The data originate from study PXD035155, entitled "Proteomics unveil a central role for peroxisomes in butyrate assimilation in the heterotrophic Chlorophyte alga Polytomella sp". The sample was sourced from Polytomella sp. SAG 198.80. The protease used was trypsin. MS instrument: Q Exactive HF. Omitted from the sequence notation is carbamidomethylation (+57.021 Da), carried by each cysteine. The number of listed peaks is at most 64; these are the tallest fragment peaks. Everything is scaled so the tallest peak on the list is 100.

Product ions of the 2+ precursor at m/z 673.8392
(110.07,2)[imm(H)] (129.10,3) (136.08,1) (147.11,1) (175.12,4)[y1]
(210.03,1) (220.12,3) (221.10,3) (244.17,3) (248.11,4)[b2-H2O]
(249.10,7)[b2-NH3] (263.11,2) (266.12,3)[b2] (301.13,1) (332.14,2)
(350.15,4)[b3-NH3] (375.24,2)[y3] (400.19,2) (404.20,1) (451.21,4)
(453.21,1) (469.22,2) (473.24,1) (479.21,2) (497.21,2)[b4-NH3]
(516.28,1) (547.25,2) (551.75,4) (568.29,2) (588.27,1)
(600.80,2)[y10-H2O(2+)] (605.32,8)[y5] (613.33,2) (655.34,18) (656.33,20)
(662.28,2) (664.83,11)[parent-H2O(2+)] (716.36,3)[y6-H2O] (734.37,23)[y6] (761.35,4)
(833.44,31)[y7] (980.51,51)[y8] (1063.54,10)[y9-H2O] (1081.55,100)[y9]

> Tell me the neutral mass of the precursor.
Mass (neutral) 1345.664 Da, computed as (m/z − 1.00728) × 2.

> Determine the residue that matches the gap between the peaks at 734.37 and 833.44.
The residue matching the gap of 99.07 is valine (V), residue mass 99.07.

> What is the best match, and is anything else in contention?
- QHTFVETESIR [99%]

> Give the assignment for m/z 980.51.
The peak at m/z 980.51 belongs to y8, i.e. the last 8 residues (FVETESIR), charge 1+.